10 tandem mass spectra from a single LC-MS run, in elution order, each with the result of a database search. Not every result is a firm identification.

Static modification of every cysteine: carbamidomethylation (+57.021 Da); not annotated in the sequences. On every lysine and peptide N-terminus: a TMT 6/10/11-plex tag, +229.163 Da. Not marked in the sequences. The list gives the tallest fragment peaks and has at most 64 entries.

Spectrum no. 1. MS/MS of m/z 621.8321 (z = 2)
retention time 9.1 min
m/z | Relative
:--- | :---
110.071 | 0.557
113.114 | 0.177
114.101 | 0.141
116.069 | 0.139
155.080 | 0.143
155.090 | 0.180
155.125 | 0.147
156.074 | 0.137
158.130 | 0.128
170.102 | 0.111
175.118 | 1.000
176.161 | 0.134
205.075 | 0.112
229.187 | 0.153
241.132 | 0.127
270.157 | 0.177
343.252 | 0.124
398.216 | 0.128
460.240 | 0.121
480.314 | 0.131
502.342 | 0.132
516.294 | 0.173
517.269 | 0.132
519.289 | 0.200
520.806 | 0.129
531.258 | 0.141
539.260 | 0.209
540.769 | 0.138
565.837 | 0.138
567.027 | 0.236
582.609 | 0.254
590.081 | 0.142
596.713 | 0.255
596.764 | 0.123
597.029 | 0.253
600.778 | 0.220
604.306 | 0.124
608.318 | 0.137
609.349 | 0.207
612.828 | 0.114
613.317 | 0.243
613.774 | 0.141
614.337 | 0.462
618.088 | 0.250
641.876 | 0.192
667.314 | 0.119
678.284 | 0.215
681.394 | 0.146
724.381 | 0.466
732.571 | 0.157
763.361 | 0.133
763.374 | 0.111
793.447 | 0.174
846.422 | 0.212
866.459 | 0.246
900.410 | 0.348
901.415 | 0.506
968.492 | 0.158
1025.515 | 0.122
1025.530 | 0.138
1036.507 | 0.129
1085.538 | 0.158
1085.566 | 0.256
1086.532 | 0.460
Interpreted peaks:
175.118  y1
519.289  y5
763.361  y7
900.410  y8
343.252  b1
480.314  b2
609.349  b3
724.381  b4
398.216  b5++
866.459  b6
612.828  parent-H2O++
613.317  parent-NH3++
110.071  imm. H
Assignment: IHEDAATTR (confidence 75%)

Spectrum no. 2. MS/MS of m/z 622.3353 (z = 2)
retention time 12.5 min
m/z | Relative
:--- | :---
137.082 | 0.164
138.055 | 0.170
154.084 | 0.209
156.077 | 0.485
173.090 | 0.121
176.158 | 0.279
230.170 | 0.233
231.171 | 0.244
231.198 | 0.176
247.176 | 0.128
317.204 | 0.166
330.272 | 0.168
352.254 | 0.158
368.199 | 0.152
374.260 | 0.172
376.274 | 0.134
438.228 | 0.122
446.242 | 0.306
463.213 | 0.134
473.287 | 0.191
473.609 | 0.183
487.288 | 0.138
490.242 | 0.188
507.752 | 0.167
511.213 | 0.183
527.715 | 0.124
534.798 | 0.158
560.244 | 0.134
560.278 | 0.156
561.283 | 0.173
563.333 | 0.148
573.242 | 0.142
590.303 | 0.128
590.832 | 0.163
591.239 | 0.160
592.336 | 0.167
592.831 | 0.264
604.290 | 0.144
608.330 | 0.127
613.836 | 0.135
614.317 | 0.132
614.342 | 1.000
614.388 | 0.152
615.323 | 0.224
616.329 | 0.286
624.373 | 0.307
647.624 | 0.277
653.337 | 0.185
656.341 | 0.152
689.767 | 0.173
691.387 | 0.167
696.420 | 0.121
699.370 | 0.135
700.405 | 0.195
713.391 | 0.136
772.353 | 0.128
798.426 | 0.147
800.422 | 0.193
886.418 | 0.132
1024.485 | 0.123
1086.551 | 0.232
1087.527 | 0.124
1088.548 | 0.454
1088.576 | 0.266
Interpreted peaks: no ion series assigned
Assignment: no confident match

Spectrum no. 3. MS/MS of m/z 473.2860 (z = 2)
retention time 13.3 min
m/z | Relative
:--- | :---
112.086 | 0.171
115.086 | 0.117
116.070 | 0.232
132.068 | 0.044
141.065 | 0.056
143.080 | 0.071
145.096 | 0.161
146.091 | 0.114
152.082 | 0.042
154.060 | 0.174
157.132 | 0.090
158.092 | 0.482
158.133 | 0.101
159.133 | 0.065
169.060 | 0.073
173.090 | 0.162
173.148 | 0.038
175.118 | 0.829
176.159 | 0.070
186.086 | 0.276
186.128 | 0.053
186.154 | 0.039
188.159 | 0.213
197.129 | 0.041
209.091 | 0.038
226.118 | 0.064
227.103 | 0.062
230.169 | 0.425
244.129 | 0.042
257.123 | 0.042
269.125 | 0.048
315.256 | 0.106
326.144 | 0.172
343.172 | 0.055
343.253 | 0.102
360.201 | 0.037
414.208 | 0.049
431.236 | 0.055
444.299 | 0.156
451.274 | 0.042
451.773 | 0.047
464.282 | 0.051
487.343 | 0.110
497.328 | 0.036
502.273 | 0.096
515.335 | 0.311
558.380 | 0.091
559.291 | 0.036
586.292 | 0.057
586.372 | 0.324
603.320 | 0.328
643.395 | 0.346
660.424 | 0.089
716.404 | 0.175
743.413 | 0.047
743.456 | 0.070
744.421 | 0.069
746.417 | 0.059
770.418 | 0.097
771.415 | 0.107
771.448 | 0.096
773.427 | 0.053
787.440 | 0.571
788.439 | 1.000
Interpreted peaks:
175.118  y1
360.201  y3
431.236  y4
502.273  y5
603.320  y6
343.253  b1
444.299  b2
515.335  b3
586.372  b4
643.395  b5
771.448  b6
158.092  y1-NH3
343.172  y3-NH3
414.208  y4-NH3
586.292  y6-NH3
497.328  b3-H2O
315.256  a1
487.343  a3
558.380  a4
743.456  a6
464.282  parent-H2O++
226.118  internal-TAA-H2O
244.129  internal-TAA
257.123  internal-AGQ
112.086  imm. R-NH3
230.169  intact tag
Assignment: LTAAGQR (confidence 85%)
Mods: only the fixed ones
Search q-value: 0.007
Stretches of unproven order: none

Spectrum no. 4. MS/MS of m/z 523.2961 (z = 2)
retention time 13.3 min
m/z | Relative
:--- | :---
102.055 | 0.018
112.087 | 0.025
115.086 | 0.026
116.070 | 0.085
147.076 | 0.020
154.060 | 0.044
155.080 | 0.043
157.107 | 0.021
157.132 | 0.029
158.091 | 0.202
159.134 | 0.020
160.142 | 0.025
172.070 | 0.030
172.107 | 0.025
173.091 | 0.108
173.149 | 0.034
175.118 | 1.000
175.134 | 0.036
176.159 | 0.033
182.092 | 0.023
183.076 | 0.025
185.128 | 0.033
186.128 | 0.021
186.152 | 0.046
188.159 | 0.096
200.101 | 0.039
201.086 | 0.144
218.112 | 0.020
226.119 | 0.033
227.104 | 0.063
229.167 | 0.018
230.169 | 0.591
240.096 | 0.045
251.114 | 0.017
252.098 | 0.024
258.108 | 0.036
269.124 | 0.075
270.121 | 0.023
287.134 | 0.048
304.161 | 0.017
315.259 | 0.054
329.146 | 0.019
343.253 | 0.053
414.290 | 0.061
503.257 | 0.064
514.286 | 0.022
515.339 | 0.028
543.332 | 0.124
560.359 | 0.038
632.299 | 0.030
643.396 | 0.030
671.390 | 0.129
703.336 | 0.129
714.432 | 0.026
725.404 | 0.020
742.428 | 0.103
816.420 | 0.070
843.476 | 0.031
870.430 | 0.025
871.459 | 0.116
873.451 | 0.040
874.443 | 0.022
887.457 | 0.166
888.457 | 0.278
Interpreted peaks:
175.118  y1
304.161  y2
503.257  y4
632.299  y5
703.336  y6
343.253  b1
414.290  b2
543.332  b3
671.390  b4
742.428  b5
157.107  y1-H2O
158.091  y1-NH3
287.134  y2-NH3
725.404  b5-NH3
315.259  a1
515.339  a3
643.396  a4
714.432  a5
514.286  parent-H2O++
172.107  internal-QA-CO
173.091  internal-AE-CO
183.076  internal-AE-H2O
200.101  internal-QA
201.086  internal-AE
240.096  internal-EQ-H2O
258.108  internal-EQ
329.146  internal-AEQ
102.055  imm. E
112.087  imm. R-NH3
230.169  intact tag
Assignment: LAEQAER (confidence 85%)
Mods: only the fixed ones
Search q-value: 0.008
Stretches of unproven order: none

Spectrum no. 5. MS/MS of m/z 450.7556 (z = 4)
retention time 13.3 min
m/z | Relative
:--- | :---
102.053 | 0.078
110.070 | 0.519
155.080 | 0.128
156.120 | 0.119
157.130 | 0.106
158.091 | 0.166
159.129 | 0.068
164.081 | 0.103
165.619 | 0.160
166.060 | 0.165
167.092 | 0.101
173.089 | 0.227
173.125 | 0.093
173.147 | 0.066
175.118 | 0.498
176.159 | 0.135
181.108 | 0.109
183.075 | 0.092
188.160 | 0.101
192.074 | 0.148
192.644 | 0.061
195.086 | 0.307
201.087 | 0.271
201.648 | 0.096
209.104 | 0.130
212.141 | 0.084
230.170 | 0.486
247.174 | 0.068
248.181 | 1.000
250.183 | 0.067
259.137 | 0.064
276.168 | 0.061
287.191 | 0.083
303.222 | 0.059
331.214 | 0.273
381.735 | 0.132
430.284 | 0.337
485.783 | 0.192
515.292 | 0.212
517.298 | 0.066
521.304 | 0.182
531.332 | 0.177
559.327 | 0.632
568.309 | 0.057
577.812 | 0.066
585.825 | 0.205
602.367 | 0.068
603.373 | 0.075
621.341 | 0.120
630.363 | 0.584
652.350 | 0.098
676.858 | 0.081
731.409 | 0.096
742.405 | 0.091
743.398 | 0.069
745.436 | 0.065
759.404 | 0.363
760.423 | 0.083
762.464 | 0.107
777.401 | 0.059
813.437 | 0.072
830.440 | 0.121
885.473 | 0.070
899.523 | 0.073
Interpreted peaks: no ion series assigned
Assignment: unknown

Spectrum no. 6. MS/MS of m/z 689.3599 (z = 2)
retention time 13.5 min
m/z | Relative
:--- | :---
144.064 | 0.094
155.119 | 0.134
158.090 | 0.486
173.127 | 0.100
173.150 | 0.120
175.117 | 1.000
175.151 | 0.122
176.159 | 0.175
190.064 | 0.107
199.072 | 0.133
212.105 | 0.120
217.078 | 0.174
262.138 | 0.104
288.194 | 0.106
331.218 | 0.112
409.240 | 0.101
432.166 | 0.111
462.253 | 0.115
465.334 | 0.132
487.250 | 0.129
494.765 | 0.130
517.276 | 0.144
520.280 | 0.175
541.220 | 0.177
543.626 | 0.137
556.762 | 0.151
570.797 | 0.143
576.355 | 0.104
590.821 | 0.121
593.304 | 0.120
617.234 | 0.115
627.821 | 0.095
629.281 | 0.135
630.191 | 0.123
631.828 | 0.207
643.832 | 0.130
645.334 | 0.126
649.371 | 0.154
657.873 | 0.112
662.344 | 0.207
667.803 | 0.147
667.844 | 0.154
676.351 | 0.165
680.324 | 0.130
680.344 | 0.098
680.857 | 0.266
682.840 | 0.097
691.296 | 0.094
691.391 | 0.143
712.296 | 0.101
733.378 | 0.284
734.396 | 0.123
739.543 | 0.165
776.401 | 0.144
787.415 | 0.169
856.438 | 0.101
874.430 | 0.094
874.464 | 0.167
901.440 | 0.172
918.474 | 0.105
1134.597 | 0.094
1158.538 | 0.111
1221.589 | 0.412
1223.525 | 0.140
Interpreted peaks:
175.117  y1
662.344  y6
733.378  y7
918.474  y9
331.218  b1
517.276  b3
645.334  b4
787.415  b6
874.430  b7
158.090  y1-NH3
487.250  y4-NH3
901.440  y9-NH3
856.438  b7-H2O
680.344  parent-H2O++
680.857  parent-NH3++
Assignment: TEGQAASLSER (confidence 90%)
Mods: only the fixed ones
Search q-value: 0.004
Stretches of unproven order: L8-E10

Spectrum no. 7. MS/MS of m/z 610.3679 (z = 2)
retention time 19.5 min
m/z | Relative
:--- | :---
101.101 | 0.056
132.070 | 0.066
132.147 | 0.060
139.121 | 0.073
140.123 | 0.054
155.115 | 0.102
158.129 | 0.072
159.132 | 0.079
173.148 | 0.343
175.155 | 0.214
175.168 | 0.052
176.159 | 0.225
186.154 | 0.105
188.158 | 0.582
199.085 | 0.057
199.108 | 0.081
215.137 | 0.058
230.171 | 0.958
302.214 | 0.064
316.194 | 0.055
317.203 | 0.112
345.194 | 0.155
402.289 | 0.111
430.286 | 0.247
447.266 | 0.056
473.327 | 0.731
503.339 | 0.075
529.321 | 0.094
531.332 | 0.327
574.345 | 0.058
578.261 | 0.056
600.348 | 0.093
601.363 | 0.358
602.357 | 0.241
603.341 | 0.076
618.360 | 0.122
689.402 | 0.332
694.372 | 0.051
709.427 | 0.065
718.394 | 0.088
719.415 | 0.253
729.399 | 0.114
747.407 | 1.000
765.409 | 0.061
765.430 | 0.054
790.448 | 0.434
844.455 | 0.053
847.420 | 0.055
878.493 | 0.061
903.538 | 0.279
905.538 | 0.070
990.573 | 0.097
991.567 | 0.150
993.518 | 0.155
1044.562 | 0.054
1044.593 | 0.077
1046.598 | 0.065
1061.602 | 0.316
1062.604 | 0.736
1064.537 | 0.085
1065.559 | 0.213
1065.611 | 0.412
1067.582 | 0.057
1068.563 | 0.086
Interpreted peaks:
473.327  y2
689.402  y4
790.448  y5
903.538  y6
317.203  b1
430.286  b2
531.332  b3
618.360  b4
747.407  b5
844.455  b6
600.348  b4-H2O
729.399  b5-H2O
402.289  a2
503.339  a3
719.415  a5
601.363  parent-H2O++
230.171  intact tag
Assignment: SLTSEPK (confidence 80%)

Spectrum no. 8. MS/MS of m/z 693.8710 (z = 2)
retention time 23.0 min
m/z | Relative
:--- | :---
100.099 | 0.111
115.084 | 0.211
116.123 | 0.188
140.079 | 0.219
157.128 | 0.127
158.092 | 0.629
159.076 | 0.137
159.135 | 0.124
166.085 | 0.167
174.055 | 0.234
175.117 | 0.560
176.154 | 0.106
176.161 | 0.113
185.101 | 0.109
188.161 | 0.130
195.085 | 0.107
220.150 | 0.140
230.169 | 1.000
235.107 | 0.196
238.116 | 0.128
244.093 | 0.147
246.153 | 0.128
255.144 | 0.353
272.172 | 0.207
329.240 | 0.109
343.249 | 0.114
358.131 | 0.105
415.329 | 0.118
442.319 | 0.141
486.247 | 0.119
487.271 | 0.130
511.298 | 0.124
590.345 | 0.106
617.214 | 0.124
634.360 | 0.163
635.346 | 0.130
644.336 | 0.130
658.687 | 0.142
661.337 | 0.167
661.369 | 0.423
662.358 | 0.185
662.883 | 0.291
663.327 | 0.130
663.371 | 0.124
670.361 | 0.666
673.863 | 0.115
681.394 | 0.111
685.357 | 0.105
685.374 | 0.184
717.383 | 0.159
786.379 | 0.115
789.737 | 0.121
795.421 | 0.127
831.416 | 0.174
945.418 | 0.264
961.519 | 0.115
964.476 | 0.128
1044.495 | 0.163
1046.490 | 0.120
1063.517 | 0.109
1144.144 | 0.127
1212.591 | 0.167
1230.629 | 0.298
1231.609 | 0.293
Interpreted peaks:
175.117  y1
272.172  y2
670.361  y7
945.418  y9
1044.495  y10
343.249  b1
442.319  b2
717.383  b4
831.416  b6
158.092  y1-NH3
255.144  y2-NH3
685.357  parent-NH3++
230.169  intact tag
Assignment: LVCDGGQGVPR (confidence 75%)

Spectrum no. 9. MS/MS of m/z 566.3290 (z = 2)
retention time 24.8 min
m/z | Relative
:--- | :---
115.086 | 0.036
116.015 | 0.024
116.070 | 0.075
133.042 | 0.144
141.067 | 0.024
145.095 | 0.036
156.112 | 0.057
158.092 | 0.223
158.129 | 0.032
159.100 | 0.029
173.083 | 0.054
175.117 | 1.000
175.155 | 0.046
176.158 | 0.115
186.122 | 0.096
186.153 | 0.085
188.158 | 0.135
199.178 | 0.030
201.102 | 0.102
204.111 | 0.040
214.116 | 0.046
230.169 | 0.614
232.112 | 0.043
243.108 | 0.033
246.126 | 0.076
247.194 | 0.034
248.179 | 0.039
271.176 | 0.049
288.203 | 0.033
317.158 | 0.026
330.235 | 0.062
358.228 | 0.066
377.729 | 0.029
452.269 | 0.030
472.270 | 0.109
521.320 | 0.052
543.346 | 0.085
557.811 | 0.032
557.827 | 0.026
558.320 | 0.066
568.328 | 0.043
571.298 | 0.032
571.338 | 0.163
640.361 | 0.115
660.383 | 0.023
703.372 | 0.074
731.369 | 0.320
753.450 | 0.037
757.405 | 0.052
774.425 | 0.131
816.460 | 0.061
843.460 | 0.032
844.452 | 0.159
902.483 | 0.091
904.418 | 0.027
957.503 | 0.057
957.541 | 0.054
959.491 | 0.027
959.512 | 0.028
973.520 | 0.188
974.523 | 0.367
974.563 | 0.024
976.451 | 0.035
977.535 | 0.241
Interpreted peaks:
175.117  y1
288.203  y2
660.383  y5
774.425  y6
358.228  b1
472.270  b2
571.338  b3
731.369  b4
844.452  b5
957.541  b6
158.092  y1-NH3
271.176  y2-NH3
757.405  y6-NH3
330.235  a1
543.346  a3
703.372  a4
816.460  a5
557.811  parent-NH3++
186.122  internal-NV-CO
214.116  internal-NV
133.042  imm. C(cam)
230.169  intact tag
Assignment: QNVCLLR (confidence 75%)

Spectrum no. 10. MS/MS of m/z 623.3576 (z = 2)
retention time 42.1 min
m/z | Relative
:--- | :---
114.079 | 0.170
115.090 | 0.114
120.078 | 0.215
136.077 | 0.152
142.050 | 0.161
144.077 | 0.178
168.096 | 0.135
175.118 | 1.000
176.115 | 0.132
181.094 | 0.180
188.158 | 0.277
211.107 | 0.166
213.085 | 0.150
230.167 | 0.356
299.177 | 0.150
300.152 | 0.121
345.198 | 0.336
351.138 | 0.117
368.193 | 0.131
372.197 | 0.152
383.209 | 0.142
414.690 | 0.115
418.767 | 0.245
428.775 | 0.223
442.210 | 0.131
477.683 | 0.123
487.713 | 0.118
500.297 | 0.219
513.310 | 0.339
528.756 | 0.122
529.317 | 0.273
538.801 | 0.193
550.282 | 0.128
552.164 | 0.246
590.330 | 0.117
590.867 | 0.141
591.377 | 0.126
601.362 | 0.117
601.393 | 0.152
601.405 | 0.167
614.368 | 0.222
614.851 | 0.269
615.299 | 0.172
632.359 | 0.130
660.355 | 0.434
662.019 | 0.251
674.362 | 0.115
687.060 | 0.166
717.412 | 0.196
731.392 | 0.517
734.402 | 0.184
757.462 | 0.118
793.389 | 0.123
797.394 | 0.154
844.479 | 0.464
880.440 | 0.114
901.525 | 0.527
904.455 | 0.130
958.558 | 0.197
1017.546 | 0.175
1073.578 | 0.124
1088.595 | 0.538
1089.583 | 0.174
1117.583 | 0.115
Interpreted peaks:
175.118  y1
717.412  y6
901.525  y8
345.198  b1
529.317  b3
660.355  b4
731.392  b5
844.479  b6
632.359  a4
614.851  parent-NH3++
Assignment: DLAMALINR (confidence 55%)

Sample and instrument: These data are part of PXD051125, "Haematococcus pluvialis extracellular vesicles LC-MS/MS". EVs isolated from culture medium; proteins extracted with an exosome protein kit, reduced with DTT, alkylated with iodoacetamide, trypsin digested, C18 desalted, TMT labelled, HPLC fractionated, LC-MS/MS, MaxQuant. Sample conditions: organism: Haematococcus pluvialis; material: extracellular vesicles from culture medium; treatment: high light (350 µmol/m2/s) and sodium acetate (45 mM) stress; extract: exosome protein extraction kit, tryptic peptides; method: TMT labelling, HPLC fractionation, LC-MS/MS. Digestion enzyme: trypsin.